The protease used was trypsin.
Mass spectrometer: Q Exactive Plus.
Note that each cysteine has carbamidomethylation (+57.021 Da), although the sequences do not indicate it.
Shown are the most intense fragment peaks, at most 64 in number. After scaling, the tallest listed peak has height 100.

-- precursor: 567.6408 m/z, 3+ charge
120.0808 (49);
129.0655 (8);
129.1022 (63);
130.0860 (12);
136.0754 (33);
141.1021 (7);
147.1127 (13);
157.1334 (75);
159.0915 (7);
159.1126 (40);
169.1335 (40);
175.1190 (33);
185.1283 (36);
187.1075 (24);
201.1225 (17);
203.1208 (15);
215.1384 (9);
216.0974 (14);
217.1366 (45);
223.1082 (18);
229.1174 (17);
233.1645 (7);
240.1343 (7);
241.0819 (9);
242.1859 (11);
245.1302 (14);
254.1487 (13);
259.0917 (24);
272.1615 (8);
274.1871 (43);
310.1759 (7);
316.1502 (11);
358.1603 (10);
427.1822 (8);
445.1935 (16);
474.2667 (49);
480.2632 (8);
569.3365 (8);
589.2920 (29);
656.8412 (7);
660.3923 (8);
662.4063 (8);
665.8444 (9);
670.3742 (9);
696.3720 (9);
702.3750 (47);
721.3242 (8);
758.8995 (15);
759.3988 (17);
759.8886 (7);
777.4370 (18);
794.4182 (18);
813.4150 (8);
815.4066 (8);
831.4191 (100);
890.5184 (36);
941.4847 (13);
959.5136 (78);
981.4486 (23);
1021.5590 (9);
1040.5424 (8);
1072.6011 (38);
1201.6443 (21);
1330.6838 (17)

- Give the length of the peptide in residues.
  Residue count: 15.

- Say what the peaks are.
  a2	157.1334
internal SV-CO	159.1126
y1	175.1190
b2	185.1283
internal SV	187.1075
internal VE-CO	201.1225
internal VE	229.1174
internal EE-H2O	241.0819
internal LK	242.1859
b3-H2O	254.1487
internal EE	259.0917
b3	272.1615
y2	274.1871
internal SVE	316.1502
internal VEE	358.1603
internal SVEE	445.1935
y4	474.2667
y8²⁺	480.2632
y5	589.2920
y11-H2O²⁺	656.8412
y11²⁺	665.8444
y6	702.3750
y13²⁺	758.8995
y13²⁺+i	759.3988
y14²⁺	794.4182
y7-H2O	813.4150
y7	831.4191
y8	959.5136
y9	1072.6011
y10	1201.6443
y11	1330.6838

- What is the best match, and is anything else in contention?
  #1 LASVEELKEIDAEVR (confidence 0.99)

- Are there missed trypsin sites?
  1, C-terminal to K8.

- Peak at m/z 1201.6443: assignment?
  m/z 1201.6443: y10, the last 10 residues (ELKEIDAEVR), charge 1+.

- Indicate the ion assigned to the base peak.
  For m/z 831.4191, the assignment is y7: the last 7 residues (EIDAEVR), charge 1+.